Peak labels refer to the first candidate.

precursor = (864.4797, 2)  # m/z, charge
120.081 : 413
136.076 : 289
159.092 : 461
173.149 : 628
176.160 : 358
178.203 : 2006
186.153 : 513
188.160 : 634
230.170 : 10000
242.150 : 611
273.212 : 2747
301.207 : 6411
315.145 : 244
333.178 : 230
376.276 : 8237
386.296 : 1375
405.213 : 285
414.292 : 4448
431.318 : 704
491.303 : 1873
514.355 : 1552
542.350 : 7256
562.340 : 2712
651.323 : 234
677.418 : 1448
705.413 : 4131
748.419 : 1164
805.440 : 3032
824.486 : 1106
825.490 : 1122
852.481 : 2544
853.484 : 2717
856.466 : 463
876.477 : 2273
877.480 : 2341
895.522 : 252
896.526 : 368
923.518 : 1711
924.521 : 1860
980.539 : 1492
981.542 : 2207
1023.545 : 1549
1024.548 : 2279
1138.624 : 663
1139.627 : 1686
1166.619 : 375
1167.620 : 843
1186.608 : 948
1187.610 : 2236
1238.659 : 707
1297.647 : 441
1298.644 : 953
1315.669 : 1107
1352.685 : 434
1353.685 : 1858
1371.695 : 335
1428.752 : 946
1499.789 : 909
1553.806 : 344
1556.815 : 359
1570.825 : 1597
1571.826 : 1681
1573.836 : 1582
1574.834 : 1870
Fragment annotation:
  376.276 y(1)
  491.303 y(2)
  562.340 y(3)
  748.419 y(4)
  805.440 y(5)
  876.477 y(6)
  1023.545 y(7)
  1186.608 y(8)
  301.207 b(1)
  414.292 b(2)
  542.350 b(3)
  705.413 b(4)
  852.481 b(5)
  923.518 b(6)
  980.539 b(7)
  1166.619 b(8)
  1352.685 b(10)
  1297.647 y(9)-NH3
  273.212 a(1)
  386.296 a(2)
  514.355 a(3)
  677.418 a(4)
  824.486 a(5)
  895.522 a(6)
  1138.624 a(8)
  242.150 int(LQ)
  315.145 int(AGW)
  405.213 int(LQY)
  120.081 immonium F
  136.076 immonium Y
  159.092 immonium W
  230.170 intact tag
  825.490 a(5) iso1
  853.484 b(5) iso1
  877.480 y(6) iso1
  924.521 b(6) iso1
Interpretation: [TMT6plex]-ALQYFAGWADK[TMT6plex]
Certainty: very strong, 99%
Chemical formula: C77[13C]8H124N16[15N]2O20; Precursor mass error: +0.0 ppm; Share of listed intensity explained: 73%; Backbone bonds with an ion: 10 of 10; Protein match: Aldehyde dehydrogenase, cytosolic 1 (Aldh1a7, O35945); Protein's organism: Mus musculus; Precursor neutral mass: 1726.945 Da

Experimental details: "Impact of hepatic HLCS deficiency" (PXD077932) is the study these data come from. Sample from Mus musculus. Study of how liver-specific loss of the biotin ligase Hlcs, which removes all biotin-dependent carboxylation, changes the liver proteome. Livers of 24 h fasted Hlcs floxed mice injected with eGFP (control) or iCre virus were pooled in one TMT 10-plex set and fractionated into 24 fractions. Experimental condition: run type: fraction series; material: liver; genotype: Hlcs floxed; time: 24 h fasted; tmt mix: eGFP-injected control and iCre-injected Hlcs liver knockout; fraction: 24. Digested with trypsin. Fragmentation by HCD; spectra measured on Orbitrap Fusion Lumos.